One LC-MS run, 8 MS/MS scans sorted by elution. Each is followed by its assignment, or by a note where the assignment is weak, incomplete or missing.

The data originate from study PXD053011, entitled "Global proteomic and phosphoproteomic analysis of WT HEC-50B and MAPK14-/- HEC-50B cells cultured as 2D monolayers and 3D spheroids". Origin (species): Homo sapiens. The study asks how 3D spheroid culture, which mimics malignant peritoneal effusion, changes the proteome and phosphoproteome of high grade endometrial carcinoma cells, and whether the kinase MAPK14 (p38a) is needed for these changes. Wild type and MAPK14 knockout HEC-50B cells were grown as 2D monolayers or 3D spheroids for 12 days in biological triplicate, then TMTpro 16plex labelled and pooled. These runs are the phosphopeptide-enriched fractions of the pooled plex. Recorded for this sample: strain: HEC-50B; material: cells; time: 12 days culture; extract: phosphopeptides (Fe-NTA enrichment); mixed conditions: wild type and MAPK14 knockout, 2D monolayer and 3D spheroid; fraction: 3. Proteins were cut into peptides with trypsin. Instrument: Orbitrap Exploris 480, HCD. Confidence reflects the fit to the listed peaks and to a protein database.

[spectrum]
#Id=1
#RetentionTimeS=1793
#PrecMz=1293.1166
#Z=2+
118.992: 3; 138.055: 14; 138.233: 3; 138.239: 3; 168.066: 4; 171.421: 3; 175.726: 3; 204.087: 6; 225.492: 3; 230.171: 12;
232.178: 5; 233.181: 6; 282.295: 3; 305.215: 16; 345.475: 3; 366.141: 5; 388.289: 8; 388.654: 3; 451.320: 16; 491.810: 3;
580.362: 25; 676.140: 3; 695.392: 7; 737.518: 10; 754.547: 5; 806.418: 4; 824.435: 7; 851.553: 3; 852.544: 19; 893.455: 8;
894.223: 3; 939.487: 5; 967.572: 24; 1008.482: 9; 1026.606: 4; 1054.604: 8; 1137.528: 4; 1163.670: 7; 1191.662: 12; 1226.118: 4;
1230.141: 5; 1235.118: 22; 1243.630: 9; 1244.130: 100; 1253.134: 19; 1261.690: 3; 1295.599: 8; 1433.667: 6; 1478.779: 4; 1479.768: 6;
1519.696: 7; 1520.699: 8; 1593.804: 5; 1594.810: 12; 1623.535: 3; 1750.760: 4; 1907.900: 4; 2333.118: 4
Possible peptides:
1. [TMTpro]-K[TMTpro]DDSHSAEDS[Phospho]EDEK[TMTpro] selected as M+1 (confidence 99%)
Annotation: 1244.130 -> parent-H3PO4²⁺ M+1, 580.362 -> y2, 967.572 -> b3, 852.544 -> b2, 305.215 -> cleaved tag, 451.320 -> y1, 1191.662 -> b5, 1594.810 -> b9 M+1, 737.518 -> b1, 1008.482 -> y6-H3PO4, 1243.630 -> parent-H3PO4²⁺, 893.455 -> y5-H3PO4, 1520.699 -> y11-H3PO4 M+1, 1295.599 -> y9-H3PO4, 1054.604 -> b4, 1163.670 -> a5, 824.435 -> y4, 695.392 -> y3, 1519.696 -> y11-H3PO4, 1593.804 -> b9, 1478.779 -> b8, 1137.528 -> y7-H3PO4, 1026.606 -> a4, 806.418 -> y4-H2O

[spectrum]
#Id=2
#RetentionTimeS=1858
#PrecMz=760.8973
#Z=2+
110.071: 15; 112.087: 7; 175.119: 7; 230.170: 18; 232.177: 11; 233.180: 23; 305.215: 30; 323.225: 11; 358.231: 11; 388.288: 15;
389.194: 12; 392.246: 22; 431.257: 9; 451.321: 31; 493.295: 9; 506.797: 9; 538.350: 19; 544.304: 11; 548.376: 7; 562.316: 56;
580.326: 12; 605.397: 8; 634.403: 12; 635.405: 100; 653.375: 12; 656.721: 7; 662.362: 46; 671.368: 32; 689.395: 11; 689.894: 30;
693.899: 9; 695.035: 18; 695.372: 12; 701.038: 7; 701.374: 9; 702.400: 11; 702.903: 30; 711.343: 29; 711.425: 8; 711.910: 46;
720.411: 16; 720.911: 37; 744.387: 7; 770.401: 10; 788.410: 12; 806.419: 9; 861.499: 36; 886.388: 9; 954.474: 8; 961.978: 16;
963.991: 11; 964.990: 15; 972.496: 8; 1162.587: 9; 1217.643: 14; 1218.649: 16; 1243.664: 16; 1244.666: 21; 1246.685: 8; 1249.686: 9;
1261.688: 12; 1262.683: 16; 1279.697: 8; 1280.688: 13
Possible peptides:
1. [TMTpro]-STS[Phospho]PEPSK[TMTpro] (confidence 99%)
Annotation: 635.405 -> y3, 562.316 -> b3-H3PO4, 711.910 -> parent-H3PO4²⁺, 861.499 -> y5, 451.321 -> y1, 305.215 -> cleaved tag, 392.246 -> b1, 538.350 -> y2, 788.410 -> b5-H3PO4, 431.257 -> y5²⁺, 493.295 -> b2, 886.388 -> b5, 972.496 -> b7-H3PO4

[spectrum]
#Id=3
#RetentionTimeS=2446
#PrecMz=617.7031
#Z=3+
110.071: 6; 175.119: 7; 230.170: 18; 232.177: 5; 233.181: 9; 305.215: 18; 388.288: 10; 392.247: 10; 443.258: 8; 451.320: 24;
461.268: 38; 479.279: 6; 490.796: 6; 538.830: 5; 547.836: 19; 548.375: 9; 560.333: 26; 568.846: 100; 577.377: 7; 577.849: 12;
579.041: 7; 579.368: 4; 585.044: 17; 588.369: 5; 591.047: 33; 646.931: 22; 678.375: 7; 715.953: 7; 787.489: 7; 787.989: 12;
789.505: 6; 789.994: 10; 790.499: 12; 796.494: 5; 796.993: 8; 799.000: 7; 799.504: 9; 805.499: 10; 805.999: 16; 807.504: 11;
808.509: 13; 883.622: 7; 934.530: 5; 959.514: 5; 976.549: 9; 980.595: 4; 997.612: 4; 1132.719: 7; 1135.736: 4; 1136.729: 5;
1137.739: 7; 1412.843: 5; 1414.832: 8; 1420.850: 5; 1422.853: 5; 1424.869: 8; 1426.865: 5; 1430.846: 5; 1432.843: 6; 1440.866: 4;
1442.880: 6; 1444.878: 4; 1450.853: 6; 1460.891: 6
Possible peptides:
1. [TMTpro]-SS[Phospho]PVNVK[TMTpro]K[TMTpro] (confidence 98%)
Annotation: 461.268 -> b2-H3PO4, 451.320 -> y1, 646.931 -> y6²⁺, 305.215 -> cleaved tag, 585.044 -> parent-H3PO4³⁺, 392.247 -> b1, 883.622 -> y2

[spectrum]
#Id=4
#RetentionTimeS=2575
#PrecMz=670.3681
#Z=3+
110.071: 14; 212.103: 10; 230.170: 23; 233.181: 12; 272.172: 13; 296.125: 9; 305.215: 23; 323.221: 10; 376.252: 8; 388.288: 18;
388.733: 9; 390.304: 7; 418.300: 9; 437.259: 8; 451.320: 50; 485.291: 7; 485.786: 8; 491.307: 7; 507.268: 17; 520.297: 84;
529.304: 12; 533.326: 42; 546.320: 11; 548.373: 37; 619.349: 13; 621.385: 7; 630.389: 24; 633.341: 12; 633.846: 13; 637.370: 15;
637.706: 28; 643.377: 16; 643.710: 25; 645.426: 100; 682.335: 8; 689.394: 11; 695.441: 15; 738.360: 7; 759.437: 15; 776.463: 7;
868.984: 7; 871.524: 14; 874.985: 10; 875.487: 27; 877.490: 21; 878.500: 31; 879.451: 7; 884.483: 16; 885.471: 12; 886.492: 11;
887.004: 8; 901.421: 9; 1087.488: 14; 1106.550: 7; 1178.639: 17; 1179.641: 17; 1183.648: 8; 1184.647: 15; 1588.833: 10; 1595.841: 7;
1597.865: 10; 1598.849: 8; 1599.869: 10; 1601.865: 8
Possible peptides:
1. [TMTpro]-IDSRPPS[Phospho]PEPPK[TMTpro] selected as M+1 (confidence 99%)
Annotation: 645.426 -> y3, 520.297 -> b7-H3PO4²⁺, 451.320 -> y1, 533.326 -> b2, 548.373 -> y2, 637.706 -> parent-H3PO4³⁺ M+1, 305.215 -> cleaved tag, 759.437 -> b4-NH3, 637.370 -> parent-H3PO4³⁺, 871.524 -> y5, 633.846 -> b9-H3PO4²⁺ M+1, 633.341 -> b9-H3PO4²⁺, 689.394 -> y10-H3PO4²⁺, 323.221 -> y3²⁺, 418.300 -> b1, 388.733 -> b4²⁺, 437.259 -> b5²⁺, 682.335 -> b9²⁺, 485.786 -> b6²⁺, 776.463 -> b4, 390.304 -> a1

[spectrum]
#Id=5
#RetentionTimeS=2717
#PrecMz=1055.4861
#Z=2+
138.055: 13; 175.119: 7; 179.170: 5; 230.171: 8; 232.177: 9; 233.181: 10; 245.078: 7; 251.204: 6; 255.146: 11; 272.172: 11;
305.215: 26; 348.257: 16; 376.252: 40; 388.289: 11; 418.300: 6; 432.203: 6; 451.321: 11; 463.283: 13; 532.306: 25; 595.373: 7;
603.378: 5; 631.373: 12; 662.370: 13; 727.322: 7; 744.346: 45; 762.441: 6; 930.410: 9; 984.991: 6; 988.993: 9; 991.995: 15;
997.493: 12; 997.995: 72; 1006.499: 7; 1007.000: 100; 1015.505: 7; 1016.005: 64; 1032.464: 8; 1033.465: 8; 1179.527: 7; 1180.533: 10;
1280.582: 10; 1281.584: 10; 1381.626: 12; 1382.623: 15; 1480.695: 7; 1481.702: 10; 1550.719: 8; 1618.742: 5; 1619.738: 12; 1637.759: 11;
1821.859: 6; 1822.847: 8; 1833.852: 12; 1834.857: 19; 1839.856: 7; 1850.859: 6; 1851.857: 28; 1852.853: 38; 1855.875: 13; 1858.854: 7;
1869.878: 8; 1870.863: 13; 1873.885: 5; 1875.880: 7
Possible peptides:
1. [TMTpro]-ASS[Phospho]VTTFTGEPNTC[Carbamidomethyl]PR selected as M+1 (confidence 80%)
2. [TMTpro]-ASSVT[Phospho]TFTGEPNTC[Carbamidomethyl]PR selected as M+1 (confidence 10%)
The peaks do not settle the modification site.
Annotation for the first candidate: 744.346 -> y6, 376.252 -> b1, 305.215 -> cleaved tag, 532.306 -> b3-H3PO4, 348.257 -> a1, 463.283 -> b2, 631.373 -> b4-H3PO4, 272.172 -> y2, 255.146 -> y2-NH3, 930.410 -> y8, 727.322 -> y6-NH3, 175.119 -> y1, 432.203 -> y3

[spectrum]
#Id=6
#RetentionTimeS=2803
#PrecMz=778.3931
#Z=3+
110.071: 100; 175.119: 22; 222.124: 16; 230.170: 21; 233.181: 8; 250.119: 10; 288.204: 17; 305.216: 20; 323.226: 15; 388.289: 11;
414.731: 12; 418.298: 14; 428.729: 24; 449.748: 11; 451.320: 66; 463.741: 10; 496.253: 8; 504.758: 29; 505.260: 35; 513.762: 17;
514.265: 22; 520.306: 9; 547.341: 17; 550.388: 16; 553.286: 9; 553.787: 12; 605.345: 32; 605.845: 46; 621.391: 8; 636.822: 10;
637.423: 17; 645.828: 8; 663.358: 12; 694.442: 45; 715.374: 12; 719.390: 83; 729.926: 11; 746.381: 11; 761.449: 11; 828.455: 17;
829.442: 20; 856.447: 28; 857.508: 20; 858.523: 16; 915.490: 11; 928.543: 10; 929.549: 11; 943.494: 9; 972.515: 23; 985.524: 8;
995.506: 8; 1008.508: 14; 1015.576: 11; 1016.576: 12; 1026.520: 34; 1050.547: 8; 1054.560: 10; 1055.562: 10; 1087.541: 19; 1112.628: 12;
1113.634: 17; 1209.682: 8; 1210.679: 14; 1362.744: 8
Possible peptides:
1. [TMTpro]-LEGDHST[Phospho]PPSAYGSVK[TMTpro] (confidence 85%)
2. [TMTpro]-LEGDHS[Phospho]TPPSAYGSVK[TMTpro] (confidence 15%)
The peaks do not settle the modification site.
Annotation for the first candidate: 110.071 -> H immonium, 719.390 -> b4, 451.320 -> y1, 605.845 -> y9²⁺ M+1, 694.442 -> y4, 1026.520 -> b7-H3PO4, 605.345 -> y9²⁺, 856.447 -> b5, 428.729 -> b5²⁺, 514.265 -> b7-H3PO4²⁺ M+1, 857.508 -> y5, 305.216 -> cleaved tag, 637.423 -> y3, 828.455 -> a5, 513.762 -> b7-H3PO4²⁺, 547.341 -> b2, 550.388 -> y2, 418.298 -> b1, 1016.576 -> y7 M+1, 1112.628 -> y8, 929.549 -> y6 M+1, 1015.576 -> y7, 928.543 -> y6, 1209.682 -> y9

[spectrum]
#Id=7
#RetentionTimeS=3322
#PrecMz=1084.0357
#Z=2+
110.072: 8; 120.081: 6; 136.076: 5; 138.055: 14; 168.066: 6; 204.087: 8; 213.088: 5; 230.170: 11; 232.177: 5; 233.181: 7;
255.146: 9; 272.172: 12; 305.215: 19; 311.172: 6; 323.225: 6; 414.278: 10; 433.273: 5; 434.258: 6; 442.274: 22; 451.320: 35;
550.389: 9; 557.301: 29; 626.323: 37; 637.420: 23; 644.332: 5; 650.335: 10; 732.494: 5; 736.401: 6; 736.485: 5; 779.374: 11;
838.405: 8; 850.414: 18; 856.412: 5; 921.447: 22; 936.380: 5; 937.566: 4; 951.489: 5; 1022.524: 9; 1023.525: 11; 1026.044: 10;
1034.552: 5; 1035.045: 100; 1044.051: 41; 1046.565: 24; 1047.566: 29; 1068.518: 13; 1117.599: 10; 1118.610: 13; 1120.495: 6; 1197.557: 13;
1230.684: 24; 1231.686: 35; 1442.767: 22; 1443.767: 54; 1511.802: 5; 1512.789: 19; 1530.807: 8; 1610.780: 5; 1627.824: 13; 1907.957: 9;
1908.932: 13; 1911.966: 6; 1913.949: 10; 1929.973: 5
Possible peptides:
1. [TMTpro]-HDS[Phospho]PDLAPNVTYSLPR selected as M+1 (confidence 99%)
Annotation: 1035.045 -> parent-H3PO4²⁺ M+1, 1443.767 -> y13 M+1, 626.323 -> b3-H3PO4, 1231.686 -> y11 M+1, 1047.566 -> y9 M+1, 557.301 -> b2, 1230.684 -> y11, 1046.565 -> y9, 1442.767 -> y13, 442.274 -> b1, 305.215 -> cleaved tag, 1118.610 -> y10 M+1, 272.172 -> y2, 1023.525 -> b7-H3PO4 M+1, 414.278 -> a1, 1117.599 -> y10, 1022.524 -> b7-H3PO4, 255.146 -> y2-NH3, 838.405 -> b5-H3PO4, 110.072 -> H immonium, 1120.495 -> b7, 311.172 -> int PNV, 736.401 -> y6, 1034.552 -> parent-H3PO4²⁺, 951.489 -> b6-H3PO4, 136.076 -> Y immonium, 936.380 -> b5

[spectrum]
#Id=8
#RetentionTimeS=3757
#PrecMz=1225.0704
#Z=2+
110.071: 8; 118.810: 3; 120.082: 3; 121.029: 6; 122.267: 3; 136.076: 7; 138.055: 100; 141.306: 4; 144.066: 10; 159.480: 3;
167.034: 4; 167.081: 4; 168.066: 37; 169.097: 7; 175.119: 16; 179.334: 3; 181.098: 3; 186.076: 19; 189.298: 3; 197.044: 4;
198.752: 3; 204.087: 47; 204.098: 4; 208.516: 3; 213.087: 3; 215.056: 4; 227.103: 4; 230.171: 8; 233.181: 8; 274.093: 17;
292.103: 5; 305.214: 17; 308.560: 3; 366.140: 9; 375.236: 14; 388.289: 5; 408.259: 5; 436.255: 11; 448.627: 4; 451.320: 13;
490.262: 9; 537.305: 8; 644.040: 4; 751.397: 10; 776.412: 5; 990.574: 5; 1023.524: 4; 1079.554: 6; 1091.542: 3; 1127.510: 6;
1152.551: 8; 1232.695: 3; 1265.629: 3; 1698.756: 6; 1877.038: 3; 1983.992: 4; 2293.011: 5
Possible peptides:
1. [TMTpro]-MTVDESGQLISC[Carbamidomethyl]SMDDTVR selected as M+1 (confidence 90%)
Annotation: 305.214 -> cleaved tag, 175.119 -> y1, 375.236 -> y3, 436.255 -> b1, 751.397 -> b4, 490.262 -> y4, 537.305 -> b2, 1152.551 -> b8, 408.259 -> a1, 1265.629 -> b9